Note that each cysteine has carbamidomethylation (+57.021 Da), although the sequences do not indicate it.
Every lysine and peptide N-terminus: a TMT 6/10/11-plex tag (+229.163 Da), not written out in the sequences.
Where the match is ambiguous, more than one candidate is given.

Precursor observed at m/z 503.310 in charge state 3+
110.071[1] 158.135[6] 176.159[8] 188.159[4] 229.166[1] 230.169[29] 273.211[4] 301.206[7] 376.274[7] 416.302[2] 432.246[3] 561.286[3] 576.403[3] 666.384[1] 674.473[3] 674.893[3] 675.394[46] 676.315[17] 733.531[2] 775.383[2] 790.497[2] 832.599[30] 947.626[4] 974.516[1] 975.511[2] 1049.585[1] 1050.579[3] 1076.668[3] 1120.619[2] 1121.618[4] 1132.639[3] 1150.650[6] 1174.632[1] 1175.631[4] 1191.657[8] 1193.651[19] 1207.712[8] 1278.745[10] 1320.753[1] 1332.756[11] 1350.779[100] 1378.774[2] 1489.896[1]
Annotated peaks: 230.17 (intact tag) | 273.21 (a1) | 301.21 (b1) | 376.27 (y1) | 432.25 (b2) | 561.29 (b3) | 676.32 (b4) | 733.53 (y2) | 775.38 (b5) | 832.60 (y3) | 947.63 (y4) | 1076.67 (y5) | 1132.64 (b6) | 1207.71 (y6)
Matches:
#1 AMEDVKK (99%)
Modified residues: only the fixed ones; Chemical formula: C58[13C]12H121N12[15N]3O18S; Monoisotopic mass: 1506.9048 Da; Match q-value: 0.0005; Protein's organism: Nematostella vectensis

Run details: The material is from Nematostella vectensis. Enzymatic digestion was performed using trypsin. Data acquired on Q Exactive.